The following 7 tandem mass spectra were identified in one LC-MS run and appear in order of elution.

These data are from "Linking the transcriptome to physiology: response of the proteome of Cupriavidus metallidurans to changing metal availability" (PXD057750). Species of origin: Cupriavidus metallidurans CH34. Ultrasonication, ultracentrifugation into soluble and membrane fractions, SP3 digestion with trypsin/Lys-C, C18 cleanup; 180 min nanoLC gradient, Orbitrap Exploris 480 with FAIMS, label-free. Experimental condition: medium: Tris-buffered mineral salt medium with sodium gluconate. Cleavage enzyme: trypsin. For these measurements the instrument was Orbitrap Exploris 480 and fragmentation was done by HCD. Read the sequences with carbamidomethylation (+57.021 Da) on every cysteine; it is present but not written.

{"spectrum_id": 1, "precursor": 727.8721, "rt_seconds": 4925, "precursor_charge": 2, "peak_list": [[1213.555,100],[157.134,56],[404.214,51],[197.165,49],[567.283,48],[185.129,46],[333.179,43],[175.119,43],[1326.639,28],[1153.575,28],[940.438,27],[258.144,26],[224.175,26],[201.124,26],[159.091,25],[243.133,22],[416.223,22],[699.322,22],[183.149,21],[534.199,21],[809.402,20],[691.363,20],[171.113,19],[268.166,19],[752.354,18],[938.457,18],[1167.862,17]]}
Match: KISWMEIYAGEK - 99%
Chemical formula: C67H103N15O19S | Error: +1.4 ppm | Backbone bonds with an ion: 7 of 11 | Organism: Cupriavidus metallidurans | Neutral mass: 1453.730 Da
Marked peaks: 1213.555 (y(10)), 404.214 (y(4)), 567.283 (y(5)), 333.179 (y(3)), 1326.639 (y(11)), 940.438 (y(8)), 258.144 (y(2)-H2O), 224.175 (b(2)-H2O), 201.124 (internal-IS), 159.091 (imm(W)), 243.133 (internal-EI), 534.199 (internal-SWME), 809.402 (y(7))

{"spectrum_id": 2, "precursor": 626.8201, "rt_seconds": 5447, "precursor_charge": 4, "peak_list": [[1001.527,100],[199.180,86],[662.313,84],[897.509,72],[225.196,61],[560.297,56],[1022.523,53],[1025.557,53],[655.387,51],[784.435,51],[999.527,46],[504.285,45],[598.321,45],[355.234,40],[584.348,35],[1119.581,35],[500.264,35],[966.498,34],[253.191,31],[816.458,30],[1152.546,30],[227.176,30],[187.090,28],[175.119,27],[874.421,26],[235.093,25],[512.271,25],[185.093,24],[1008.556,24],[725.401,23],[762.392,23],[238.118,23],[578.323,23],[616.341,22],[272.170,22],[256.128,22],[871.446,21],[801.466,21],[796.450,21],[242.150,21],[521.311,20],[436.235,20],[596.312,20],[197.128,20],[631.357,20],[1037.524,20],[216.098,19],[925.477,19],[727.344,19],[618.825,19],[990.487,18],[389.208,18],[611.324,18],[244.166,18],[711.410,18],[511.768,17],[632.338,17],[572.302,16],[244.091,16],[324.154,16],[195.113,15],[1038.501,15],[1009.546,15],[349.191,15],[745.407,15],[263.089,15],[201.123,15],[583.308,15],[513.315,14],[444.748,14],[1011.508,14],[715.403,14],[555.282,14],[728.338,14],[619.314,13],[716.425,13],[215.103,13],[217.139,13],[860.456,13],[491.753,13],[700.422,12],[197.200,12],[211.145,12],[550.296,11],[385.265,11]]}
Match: KRLETDGAQPSAMPPEAFANFVK - 90%
Chemical formula: C111H174N30O34S | Error: -0.7 ppm | Backbone bonds with an ion: 8 of 22 | Organism: Cupriavidus metallidurans | Neutral mass: 2503.251 Da
Marked peaks: 560.297 (y(10)(2+)), 1022.523 (y(9)), 999.527 (b(9)), 1119.581 (y(10)), 500.264 (b(9)(2+)), 725.401 (y(6)), 578.323 (y(5)), 436.235 (b(8)(2+)), 197.128 (y(3)(2+)), 925.477 (y(8)), 618.825 (b(12)-H2O(2+)), 990.487 (b(19)-H2O(2+)), 511.768 (y(9)(2+)), 583.308 (b(11)-H2O(2+)), 619.314 (b(12)-NH3(2+)), 491.753 (b(9)-NH3(2+))
Apparently also in the isolation window: LIQLEAAQLPR (2+, m/z 626.37): 175.119 (y(1)), 227.176 (b(2)), 272.170 (y(2)), 355.234 (b(3)), 513.315 (y(4)), 584.348 (y(5)), 655.387 (y(6)), 784.435 (y(7)), 897.509 (y(8))

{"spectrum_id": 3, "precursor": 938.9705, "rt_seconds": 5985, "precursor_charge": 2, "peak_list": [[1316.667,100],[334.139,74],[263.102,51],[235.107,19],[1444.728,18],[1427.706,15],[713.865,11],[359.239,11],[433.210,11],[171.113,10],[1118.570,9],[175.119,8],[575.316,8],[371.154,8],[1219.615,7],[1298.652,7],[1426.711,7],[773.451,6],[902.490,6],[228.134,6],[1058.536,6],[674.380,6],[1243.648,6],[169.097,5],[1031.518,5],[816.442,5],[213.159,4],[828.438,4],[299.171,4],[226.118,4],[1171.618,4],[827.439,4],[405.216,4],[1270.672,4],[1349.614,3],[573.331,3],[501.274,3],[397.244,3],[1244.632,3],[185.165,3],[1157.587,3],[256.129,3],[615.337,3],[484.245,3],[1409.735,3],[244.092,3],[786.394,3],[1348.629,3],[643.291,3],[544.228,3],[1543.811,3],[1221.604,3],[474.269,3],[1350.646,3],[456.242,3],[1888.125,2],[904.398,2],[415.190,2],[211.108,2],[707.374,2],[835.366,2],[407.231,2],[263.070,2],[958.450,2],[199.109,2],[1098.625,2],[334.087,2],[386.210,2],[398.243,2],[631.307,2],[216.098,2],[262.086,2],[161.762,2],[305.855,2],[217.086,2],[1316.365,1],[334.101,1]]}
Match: DFAVQPTSEEVVTDIAR - 99%
Chemical formula: C81H129N21O30 | Error: +2.7 ppm | Backbone bonds with an ion: 13 of 16 | Organism: Cupriavidus metallidurans | Neutral mass: 1875.926 Da
Marked peaks: 1316.667 (y(12)), 334.139 (b(3)), 263.102 (b(2)), 235.107 (a(2)), 1444.728 (y(13)), 1427.706 (y(13)-NH3), 713.865 (y(13)-H2O(2+)), 359.239 (y(3)), 433.210 (b(4)), 171.113 (internal-AV), 1118.570 (y(10)), 175.119 (y(1)), 575.316 (y(5)), 1219.615 (y(11)), 1298.652 (y(12)-H2O), 1426.711 (y(13)-H2O), 773.451 (y(7)), 902.490 (y(8)), 228.134 (internal-VQ), 674.380 (y(6)), 299.171 (internal-AVQ), 226.118 (internal-QP), 643.291 (internal-PTSEEV), 544.228 (internal-PTSEE), 1543.811 (y(14)), 474.269 (y(4)), 199.109 (internal-PT)

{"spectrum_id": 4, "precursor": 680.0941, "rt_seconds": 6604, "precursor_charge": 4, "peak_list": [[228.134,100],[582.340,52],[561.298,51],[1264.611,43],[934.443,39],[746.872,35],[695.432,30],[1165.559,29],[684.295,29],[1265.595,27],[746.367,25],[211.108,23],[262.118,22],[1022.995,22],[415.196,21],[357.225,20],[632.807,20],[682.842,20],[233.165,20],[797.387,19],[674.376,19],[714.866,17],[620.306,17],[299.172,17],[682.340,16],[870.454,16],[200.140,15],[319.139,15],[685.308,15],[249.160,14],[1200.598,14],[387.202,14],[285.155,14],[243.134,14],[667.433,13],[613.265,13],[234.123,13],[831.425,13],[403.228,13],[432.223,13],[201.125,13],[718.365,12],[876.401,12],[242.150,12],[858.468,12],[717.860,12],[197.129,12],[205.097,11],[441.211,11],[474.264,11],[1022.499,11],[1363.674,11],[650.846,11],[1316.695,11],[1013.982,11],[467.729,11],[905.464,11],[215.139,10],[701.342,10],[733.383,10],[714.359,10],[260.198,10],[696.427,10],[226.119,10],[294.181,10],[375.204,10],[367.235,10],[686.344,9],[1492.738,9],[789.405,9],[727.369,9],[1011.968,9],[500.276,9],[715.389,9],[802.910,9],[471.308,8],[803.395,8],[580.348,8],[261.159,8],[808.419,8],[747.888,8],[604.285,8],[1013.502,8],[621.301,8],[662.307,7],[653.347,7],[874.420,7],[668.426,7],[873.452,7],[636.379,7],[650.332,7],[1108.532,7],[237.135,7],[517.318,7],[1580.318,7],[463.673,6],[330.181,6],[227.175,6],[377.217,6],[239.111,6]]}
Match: RTVPQIYIDETHVGGFDDLSALDR - 99%
Chemical formula: C119H185N33O40 | Error: +0.6 ppm | Backbone bonds with an ion: 13 of 23 | Organism: Cupriavidus metallidurans | Neutral mass: 2716.347 Da
Marked peaks: 582.340 (b(5)), 561.298 (y(5)), 1264.611 (y(12)), 695.432 (b(6)), 1165.559 (y(11)), 262.118 (internal-GGF), 1022.995 (b(18)(2+)+i), 357.225 (b(3)), 632.807 (y(12)(2+)), 674.376 (y(6)), 403.228 (y(3)), 718.365 (b(12)-H2O(2+)), 858.468 (b(7)), 474.264 (y(4)), 1022.499 (b(18)(2+)), 1316.695 (b(11)), 1013.982 (b(18)-NH3(2+)), 701.342 (y(13)(2+)), 789.405 (y(7)), 727.369 (b(12)(2+)), 1011.968 (y(18)(2+)), 1013.502 (b(18)-H2O(2+)), 650.332 (b(11)-NH3(2+)), 1108.532 (y(10))
Apparently also in the isolation window: LNFGIGAVGSSVHLAGDM[Oxidation]FK (3+, m/z 679.35): 228.134 (b(2)), 294.181 (y(2)), 375.204 (b(3)), 432.223 (b(4)), 613.265 (y(5)), 797.387 (y(7)), 934.443 (y(8))

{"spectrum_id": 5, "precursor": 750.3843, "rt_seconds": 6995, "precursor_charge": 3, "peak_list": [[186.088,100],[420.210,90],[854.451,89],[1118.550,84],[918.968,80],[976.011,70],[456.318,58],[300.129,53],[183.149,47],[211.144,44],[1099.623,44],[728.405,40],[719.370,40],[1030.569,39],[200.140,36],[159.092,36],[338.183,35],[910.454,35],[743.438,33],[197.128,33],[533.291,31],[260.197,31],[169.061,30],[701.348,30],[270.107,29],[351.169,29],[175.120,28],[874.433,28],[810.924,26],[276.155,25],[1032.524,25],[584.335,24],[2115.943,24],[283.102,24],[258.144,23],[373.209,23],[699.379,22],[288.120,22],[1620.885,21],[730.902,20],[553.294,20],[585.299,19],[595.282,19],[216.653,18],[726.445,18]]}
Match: ANNLESCYIRPLVWIGSEK - 99%
Chemical formula: C100H157N27O30S | Error: +0.0 ppm | Backbone bonds with an ion: 9 of 18 | Organism: Cupriavidus metallidurans | Neutral mass: 2248.131 Da
Marked peaks: 186.088 (b(2)), 420.210 (y(4)), 854.451 (y(14)(2+)), 918.968 (y(15)(2+)), 300.129 (b(3)), 183.149 (internal-PL-CO), 211.144 (internal-PL), 719.370 (y(6)), 159.092 (imm(W)), 910.454 (y(15)-NH3(2+)), 533.291 (y(5)), 169.061 (b(2)-NH3), 701.348 (y(6)-H2O), 810.924 (y(13)(2+)), 276.155 (y(2)), 1032.524 (y(17)(2+)), 584.335 (y(10)-NH3(2+)), 283.102 (b(3)-NH3), 258.144 (y(2)-H2O), 1620.885 (y(13))

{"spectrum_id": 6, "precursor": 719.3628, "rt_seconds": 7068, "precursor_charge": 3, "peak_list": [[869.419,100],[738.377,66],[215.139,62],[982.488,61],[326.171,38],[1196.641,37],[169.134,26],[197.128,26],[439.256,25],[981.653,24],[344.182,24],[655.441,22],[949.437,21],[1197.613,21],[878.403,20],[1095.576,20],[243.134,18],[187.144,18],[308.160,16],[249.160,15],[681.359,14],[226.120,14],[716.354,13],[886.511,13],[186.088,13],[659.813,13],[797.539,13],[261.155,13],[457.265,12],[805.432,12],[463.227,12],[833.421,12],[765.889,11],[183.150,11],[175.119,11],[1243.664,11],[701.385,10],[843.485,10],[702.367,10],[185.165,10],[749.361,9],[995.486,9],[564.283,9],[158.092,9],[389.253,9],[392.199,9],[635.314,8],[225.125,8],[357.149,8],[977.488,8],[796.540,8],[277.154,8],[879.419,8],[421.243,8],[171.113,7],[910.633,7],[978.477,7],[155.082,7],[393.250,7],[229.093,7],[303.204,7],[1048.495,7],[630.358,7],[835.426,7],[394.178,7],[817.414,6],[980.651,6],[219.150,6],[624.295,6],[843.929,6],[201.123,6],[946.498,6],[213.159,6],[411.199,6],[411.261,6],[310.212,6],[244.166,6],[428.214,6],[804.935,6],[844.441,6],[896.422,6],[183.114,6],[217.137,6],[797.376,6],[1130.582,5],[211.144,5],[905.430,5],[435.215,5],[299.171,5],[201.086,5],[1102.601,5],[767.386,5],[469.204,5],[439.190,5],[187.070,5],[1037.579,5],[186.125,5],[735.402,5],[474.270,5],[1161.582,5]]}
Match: YLGEQGFTVLVAENATAMNK - 90%
Chemical formula: C95H150N24O31S | Error: +2.1 ppm | Backbone bonds with an ion: 13 of 19 | Organism: Cupriavidus metallidurans | Neutral mass: 2155.067 Da
Marked peaks: 949.437 (y(9)), 878.403 (y(8)), 249.160 (a(2)), 681.359 (y(13)(2+)), 261.155 (y(2)), 463.227 (b(4)), 749.361 (y(7)), 995.486 (b(9)), 564.283 (y(5)), 392.199 (y(3)), 635.314 (y(6)), 977.488 (b(9)-H2O), 277.154 (b(2)), 1048.495 (y(10)), 896.422 (b(8)), 1161.582 (y(11))
Apparently also in the isolation window: EITLLMGYEITR (2+, m/z 719.88): 175.119 (y(1)), 243.134 (b(2)), 344.182 (b(3)), 389.253 (y(3)), 457.265 (b(4)), 701.385 (b(6)), 738.377 (y(6)), 869.419 (y(7)), 1196.641 (y(10))

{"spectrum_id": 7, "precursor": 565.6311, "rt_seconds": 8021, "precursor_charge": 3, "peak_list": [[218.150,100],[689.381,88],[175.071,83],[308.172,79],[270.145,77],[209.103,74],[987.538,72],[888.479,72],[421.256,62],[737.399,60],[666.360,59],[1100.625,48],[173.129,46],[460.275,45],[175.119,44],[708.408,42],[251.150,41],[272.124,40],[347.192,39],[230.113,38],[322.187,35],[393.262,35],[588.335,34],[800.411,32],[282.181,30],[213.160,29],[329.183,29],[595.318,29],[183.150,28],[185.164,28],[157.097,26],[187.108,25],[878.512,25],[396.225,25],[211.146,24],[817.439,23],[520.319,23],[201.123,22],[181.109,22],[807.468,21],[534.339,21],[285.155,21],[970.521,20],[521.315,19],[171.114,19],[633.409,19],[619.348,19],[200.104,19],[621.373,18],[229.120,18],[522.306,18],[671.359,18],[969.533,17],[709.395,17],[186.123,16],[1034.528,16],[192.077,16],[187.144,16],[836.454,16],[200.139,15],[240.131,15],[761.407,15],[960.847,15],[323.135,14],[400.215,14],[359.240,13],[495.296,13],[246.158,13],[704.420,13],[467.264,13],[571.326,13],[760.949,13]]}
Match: GVDVILDM[Oxidation]VAGSYLAR - 90%
Chemical formula: C74H123N19O24S | Error: +0.3 ppm | Backbone bonds with an ion: 9 of 15 | Organism: Cupriavidus metallidurans | Neutral mass: 1693.871 Da
Marked peaks: 737.399 (y(7)), 666.360 (y(6)), 175.119 (y(1)), 272.124 (b(3)), 157.097 (b(2)), 522.306 (y(4)), 1034.528 (y(10)-CH4SO), 836.454 (y(8)), 359.240 (y(3)), 246.158 (y(2))
Apparently also in the isolation window: SSLVAHLVAQTQLEAK (3+, m/z 565.65): 175.071 (b(2)), 218.150 (y(2)), 347.192 (y(3)), 460.275 (y(4)), 588.335 (y(5)), 595.318 (b(6)), 689.381 (y(6)), 708.408 (b(7)), 807.468 (b(8)), 817.439 (y(7)), 878.512 (b(9)), 888.479 (y(8)), 1100.625 (y(10))